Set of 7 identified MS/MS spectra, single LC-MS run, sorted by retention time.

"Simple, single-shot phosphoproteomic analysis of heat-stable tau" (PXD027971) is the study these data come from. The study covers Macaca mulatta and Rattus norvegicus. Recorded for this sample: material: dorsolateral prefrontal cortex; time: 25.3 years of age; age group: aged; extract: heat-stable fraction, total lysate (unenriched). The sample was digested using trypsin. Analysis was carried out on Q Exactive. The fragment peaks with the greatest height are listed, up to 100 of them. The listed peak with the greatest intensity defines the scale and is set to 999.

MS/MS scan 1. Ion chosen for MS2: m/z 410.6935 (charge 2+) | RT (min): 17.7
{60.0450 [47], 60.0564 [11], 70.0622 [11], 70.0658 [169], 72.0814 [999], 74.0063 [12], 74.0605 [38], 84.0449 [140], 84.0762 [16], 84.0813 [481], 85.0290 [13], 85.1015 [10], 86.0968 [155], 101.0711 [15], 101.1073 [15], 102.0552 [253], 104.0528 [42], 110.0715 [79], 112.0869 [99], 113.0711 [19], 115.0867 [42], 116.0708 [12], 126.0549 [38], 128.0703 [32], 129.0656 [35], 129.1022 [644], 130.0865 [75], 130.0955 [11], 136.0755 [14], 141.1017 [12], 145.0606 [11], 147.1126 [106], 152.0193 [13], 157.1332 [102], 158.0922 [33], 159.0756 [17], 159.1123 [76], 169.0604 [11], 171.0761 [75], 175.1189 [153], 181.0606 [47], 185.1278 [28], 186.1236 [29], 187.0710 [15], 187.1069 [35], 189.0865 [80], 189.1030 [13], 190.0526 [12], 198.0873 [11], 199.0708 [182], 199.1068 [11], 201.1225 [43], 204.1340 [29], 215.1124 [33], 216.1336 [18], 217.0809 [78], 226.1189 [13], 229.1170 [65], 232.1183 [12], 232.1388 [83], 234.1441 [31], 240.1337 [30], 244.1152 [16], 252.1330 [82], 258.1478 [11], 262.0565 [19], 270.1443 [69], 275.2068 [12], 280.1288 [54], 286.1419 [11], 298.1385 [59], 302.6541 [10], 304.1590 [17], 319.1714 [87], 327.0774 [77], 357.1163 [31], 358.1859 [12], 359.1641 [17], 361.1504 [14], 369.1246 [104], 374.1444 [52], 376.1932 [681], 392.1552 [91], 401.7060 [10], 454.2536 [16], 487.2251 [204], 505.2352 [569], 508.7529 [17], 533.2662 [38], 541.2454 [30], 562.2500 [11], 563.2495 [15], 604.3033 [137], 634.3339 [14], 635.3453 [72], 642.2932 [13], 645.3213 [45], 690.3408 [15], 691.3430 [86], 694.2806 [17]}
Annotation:
175.1189 → y1 +R
232.1388 → y2 +G
319.1714 → y3 +S
376.1932 → y4 +G
505.2352 → y5 +E
604.3033 → y6 +V
302.6541 → y6^2+
691.3430 → y7 +S
217.0809 → b2 +ES
158.0922 → y1-NH3
215.1124 → y2-NH3
358.1859 → y4-H2O
359.1641 → y4-NH3
487.2251 → y5-H2O
244.1152 → y5-H2O^2+
199.0708 → b2-H2O
298.1385 → b3-H2O
102.0552 → a1
189.0865 → a2
145.0606 → internal GS
159.0756 → internal EG-CO
159.1123 → internal SV-CO
169.0604 → internal EG-H2O
187.0710 → internal EG
187.1069 → internal SV
201.1225 → internal VE-CO
229.1170 → internal VE
60.0450 → imm S
72.0814 → imm V
84.0449 → imm E-H2O
112.0869 → imm R-NH3
Likeliest peptide: ESVEGSGR (confident, 99%)
Calculated monoisotopic mass: 819.3723 Da
Cleavages seen: 7 of 7
Order not shown by the fragments: none

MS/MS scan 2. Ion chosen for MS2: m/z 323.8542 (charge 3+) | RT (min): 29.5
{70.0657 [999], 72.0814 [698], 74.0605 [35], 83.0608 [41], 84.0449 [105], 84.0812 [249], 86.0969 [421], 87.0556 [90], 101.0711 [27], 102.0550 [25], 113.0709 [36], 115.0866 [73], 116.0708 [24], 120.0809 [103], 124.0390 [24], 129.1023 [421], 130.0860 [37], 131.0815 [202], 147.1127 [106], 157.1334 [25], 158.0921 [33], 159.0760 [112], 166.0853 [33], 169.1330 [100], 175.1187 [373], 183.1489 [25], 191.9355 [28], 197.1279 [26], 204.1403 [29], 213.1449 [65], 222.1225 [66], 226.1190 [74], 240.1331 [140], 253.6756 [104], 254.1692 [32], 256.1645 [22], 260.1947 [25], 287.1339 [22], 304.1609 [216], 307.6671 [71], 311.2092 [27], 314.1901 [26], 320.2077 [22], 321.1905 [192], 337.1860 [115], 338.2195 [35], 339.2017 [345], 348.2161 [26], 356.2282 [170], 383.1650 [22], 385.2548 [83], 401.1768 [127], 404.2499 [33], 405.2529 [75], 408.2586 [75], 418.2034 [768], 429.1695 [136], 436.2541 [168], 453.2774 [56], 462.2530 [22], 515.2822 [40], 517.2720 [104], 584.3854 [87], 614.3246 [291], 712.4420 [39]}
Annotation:
175.1187 → y1 +R
304.1609 → y2 +E
418.2034 → y3 +N
517.2720 → y4 +V
614.3246 → y5 +P
307.6671 → y5^2+
356.2282 → b3 +QKV
453.2774 → b4 +P
158.0921 → y1-NH3
287.1339 → y2-NH3
401.1768 → y3-NH3
240.1331 → b2-NH3
120.0809 → b2-H2O^2+
338.2195 → b3-H2O
339.2017 → b3-NH3
436.2541 → b4-NH3
101.0711 → a1
169.1330 → internal VP-CO
197.1279 → internal VP
70.0657 → imm P
72.0814 → imm V
84.0449 → imm E-H2O
84.0812 → imm K-NH3
87.0556 → imm N
102.0550 → imm E
Likeliest peptide: QKVPVNER (confident, 99%)
Calculated monoisotopic mass: 968.5403 Da
Cleavages seen: 5 of 7
Order not shown by the fragments: Q1-V3

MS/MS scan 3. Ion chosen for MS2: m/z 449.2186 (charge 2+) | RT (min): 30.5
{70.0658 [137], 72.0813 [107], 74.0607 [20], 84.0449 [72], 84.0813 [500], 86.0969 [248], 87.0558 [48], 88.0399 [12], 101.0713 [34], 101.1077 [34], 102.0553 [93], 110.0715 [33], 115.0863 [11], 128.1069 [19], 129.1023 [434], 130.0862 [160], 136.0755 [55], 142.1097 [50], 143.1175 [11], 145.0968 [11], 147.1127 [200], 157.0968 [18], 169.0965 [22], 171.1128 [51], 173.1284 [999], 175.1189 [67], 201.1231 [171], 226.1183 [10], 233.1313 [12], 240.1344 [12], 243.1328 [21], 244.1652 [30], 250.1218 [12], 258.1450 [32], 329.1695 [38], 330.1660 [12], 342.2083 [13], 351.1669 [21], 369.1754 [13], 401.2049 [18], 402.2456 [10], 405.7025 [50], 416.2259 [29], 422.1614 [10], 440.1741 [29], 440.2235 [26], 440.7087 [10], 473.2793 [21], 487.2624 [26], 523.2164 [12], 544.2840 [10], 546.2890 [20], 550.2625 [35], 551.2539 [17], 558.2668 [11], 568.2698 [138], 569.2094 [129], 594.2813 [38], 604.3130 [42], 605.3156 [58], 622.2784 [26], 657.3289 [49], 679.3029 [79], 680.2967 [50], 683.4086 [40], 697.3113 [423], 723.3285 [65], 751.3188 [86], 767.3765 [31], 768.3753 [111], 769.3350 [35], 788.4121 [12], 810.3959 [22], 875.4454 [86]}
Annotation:
175.1189 → y1 +R
568.2698 → y4 +TYE
697.3113 → y5 +E
810.3959 → y6 +L
405.7025 → y6^2+
201.1231 → b2 +SL
330.1660 → b3 +E
594.2813 → b5 +TY
723.3285 → b6 +E
550.2625 → y4-H2O
551.2539 → y4-NH3
679.3029 → y5-H2O
680.2967 → y5-NH3
173.1284 → a2
440.7087 → precursor-NH3^2+
243.1328 → internal LE
74.0607 → imm T
84.0449 → imm E-H2O
86.0969 → imm L/I
102.0553 → imm E
136.0755 → imm Y
Likeliest peptide: SLETYER (confident, 99%)
Calculated monoisotopic mass: 896.4240 Da
Cleavages seen: 5 of 6
Order not shown by the fragments: T4-Y5

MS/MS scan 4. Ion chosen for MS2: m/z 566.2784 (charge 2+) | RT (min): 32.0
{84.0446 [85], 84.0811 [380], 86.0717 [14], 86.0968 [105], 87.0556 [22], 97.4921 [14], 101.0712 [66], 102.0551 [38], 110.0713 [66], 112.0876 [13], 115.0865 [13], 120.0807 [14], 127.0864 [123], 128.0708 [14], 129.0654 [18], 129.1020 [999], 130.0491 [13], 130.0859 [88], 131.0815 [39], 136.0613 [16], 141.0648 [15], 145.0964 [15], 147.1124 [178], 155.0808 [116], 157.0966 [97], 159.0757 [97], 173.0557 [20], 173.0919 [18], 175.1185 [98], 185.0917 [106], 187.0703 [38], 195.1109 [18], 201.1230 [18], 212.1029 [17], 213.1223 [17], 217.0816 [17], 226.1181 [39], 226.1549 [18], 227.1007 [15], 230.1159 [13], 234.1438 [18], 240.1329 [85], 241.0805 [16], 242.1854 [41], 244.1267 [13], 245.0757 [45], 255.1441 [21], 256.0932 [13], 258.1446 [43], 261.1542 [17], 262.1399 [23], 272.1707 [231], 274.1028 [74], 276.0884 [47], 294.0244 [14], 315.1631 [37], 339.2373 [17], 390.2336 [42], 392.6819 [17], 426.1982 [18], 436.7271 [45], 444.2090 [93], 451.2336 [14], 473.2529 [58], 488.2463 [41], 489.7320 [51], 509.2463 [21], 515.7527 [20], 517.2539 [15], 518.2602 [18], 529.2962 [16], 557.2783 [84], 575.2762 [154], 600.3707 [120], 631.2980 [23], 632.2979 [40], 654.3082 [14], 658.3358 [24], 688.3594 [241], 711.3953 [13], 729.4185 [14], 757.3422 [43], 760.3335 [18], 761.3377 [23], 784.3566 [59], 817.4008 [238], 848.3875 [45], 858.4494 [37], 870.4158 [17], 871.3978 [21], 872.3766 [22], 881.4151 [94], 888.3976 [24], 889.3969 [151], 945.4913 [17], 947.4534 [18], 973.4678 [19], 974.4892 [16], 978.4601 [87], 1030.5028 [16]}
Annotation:
147.1124 → y1 +K
262.1399 → y2 +D
390.2336 → y3 +K
600.3707 → y5 +PL
729.4185 → y6 +E
858.4494 → y7 +E
973.4678 → y8 +D
1030.5028 → y9 +G
515.7527 → y9^2+
159.0757 → b2 +TG
274.1028 → b3 +D
870.4158 → b8
129.1020 → y1-H2O
130.0859 → y1-NH3
244.1267 → y2-H2O
711.3953 → y6-H2O
141.0648 → b2-H2O
256.0932 → b3-H2O
131.0815 → a2
557.2783 → precursor-H2O^2+
84.0446 → imm E-H2O
84.0811 → imm K-NH3
86.0968 → imm L/I
102.0551 → imm E
Likeliest peptide: TGDEEPLKDK (confident, 99%)
Calculated monoisotopic mass: 1130.5455 Da
Cleavages seen: 8 of 9
Order not shown by the fragments: P6-L7
Probably co-isolated: LKQENPNMR (2+), giving y1 175.1185, b2 242.1854, y4 517.2539, y5 631.2980, y6 760.3335, y7 888.3976

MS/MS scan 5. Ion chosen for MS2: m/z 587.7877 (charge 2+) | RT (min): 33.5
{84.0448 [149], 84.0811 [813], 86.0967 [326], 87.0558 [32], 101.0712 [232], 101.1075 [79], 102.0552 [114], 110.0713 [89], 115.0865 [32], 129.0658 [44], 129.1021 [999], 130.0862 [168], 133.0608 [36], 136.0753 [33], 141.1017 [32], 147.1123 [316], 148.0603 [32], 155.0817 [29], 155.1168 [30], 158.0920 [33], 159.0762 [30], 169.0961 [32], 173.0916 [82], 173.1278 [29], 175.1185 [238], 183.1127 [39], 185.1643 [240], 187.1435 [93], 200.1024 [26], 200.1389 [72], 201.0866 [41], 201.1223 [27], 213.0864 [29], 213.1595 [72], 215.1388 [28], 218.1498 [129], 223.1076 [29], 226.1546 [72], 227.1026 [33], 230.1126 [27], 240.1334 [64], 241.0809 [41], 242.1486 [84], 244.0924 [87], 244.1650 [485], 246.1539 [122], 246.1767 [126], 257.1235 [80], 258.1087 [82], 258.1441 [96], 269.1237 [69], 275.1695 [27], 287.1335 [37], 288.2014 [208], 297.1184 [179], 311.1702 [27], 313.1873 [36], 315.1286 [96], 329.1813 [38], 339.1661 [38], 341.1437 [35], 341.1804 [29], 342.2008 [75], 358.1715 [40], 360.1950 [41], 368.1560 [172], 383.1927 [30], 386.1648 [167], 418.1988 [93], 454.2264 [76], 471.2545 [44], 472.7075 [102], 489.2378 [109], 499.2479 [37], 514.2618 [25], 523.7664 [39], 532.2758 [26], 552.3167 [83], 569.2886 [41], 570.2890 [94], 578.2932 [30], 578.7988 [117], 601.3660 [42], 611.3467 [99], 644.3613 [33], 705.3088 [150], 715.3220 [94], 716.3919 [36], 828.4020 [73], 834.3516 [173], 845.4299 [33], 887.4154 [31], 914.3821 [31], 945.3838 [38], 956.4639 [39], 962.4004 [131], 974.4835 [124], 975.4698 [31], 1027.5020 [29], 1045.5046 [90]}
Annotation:
175.1185 → y1 +R
246.1539 → y2 +A
418.1988 → y4 +GD
489.2378 → y5 +A
705.3088 → y7 +SE
834.3516 → y8 +E
962.4004 → y9 +Q
213.1595 → b2 +VI
158.0920 → y1-NH3
945.3838 → y9-NH3
472.7075 → y9-H2O^2+
185.1643 → a2
84.0448 → imm E-H2O
86.0967 → imm L/I
101.0712 → imm Q
102.0552 → imm E
Likeliest peptide: VIQESEAGDAR (confident, 99%)
Calculated monoisotopic mass: 1173.5626 Da
Cleavages seen: 7 of 10
Order not shown by the fragments: V1-I2, S5-E6, G8-D9
Probably co-isolated: KAEEDAALQAK (2+), giving y1 147.1123, b2 200.1389, y2 218.1498, b3 329.1813, y6 601.3660, b7 715.3220, y7 716.3919, b8 828.4020, y8 845.4299, b9 956.4639, b10 1027.5020, y10 1045.5046

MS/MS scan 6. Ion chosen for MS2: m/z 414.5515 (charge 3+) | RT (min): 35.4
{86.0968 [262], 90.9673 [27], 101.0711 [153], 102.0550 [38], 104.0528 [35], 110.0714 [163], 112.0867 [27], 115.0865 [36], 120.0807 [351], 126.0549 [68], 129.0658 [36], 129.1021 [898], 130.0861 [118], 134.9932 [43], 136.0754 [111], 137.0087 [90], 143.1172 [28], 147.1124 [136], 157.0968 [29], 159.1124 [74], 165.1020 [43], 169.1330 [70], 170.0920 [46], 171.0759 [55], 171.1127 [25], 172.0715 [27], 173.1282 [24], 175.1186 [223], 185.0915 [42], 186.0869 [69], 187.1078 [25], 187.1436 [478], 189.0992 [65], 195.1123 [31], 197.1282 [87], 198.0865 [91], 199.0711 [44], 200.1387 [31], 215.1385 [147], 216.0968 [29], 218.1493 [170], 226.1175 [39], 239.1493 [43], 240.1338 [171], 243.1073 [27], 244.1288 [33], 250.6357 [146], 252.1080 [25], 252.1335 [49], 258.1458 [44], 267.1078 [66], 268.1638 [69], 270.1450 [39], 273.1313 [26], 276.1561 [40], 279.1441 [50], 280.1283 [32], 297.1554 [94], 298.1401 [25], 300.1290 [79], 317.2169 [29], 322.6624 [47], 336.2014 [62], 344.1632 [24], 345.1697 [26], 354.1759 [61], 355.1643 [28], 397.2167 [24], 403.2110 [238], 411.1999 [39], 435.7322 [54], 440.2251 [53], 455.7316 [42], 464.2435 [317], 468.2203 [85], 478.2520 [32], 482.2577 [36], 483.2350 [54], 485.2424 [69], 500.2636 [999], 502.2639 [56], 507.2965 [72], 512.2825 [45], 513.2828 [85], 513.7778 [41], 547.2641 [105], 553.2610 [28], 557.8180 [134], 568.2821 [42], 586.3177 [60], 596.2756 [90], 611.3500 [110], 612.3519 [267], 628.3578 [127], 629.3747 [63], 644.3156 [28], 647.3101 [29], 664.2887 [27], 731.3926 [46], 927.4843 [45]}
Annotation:
175.1186 → y1 +R
403.2110 → y3 +PM
500.2636 → y4 +P
250.6357 → y4^2+
628.3578 → y5 +K
435.7322 → y8^2+ +GGQ
927.4843 → y9 +G
464.2435 → y9^2+
513.7778 → y10^2+ +V
216.0968 → b2 +QS
483.2350 → y4-NH3
455.7316 → y9-NH3^2+
198.0865 → b2-H2O
199.0711 → b2-NH3
297.1554 → b3-H2O
298.1401 → b3-NH3
354.1759 → b4-H2O
355.1643 → b4-NH3
411.1999 → b5-H2O
468.2203 → b6-H2O
596.2756 → b7-H2O
101.0711 → a1
172.0715 → internal GGG
226.1175 → internal SVG-H2O
243.1073 → internal GGQ
244.1288 → internal SVG
300.1290 → internal GGGQ
104.0528 → imm M
112.0867 → imm R-NH3
Likeliest peptide: QSVGGGQKPPMR (confident, 99%)
Calculated monoisotopic mass: 1240.6346 Da
Cleavages seen: 7 of 11
Order not shown by the fragments: Q1-S2, G5-Q7, P10-M11

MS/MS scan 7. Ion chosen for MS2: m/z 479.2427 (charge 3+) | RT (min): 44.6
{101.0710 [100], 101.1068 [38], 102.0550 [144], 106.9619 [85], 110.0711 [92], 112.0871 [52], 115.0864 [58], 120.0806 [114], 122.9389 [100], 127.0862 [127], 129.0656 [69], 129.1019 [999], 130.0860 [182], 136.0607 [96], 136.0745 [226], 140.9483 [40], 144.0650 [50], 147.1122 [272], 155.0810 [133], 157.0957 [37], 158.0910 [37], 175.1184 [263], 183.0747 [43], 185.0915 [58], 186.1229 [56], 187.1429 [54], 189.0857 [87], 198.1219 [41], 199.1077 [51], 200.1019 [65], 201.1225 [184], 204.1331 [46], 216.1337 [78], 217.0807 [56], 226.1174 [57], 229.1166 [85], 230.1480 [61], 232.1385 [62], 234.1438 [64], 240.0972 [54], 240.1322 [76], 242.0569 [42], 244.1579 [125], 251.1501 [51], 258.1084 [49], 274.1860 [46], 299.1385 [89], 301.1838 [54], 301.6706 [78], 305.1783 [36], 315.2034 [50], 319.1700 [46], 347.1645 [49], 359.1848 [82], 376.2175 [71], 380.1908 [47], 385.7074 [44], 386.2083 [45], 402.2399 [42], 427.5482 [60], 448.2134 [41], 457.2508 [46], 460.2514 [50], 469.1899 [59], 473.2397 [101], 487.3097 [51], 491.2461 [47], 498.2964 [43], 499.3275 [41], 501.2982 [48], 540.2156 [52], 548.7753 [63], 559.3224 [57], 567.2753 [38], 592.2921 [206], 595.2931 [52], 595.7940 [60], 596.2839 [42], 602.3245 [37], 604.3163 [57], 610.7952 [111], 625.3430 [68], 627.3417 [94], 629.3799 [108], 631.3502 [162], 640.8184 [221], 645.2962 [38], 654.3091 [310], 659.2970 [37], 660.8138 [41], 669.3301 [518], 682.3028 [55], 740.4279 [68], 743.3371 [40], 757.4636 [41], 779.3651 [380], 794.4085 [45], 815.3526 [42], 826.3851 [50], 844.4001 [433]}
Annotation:
175.1184 → y1 +R
487.3097 → y4 +VGR
244.1579 → y4^2+
301.6706 → y5^2+ +D
359.1848 → y6^2+ +D
473.2397 → y8^2+ +ID
567.2753 → y10^2+ +TS
610.7952 → y11^2+ +S
654.3091 → y12^2+ +S
216.1337 → b2 +KS
491.2461 → b5 +STS
158.0910 → y1-NH3
198.1219 → b2-H2O
199.1077 → b2-NH3
101.1068 → a1
112.0871 → imm R-NH3
Likeliest peptide: KSSTSIDDDVGRR (confident, 99%)
Calculated monoisotopic mass: 1434.7063 Da
Cleavages seen: 8 of 12
Order not shown by the fragments: T4-S5, I6-D7, V10-R12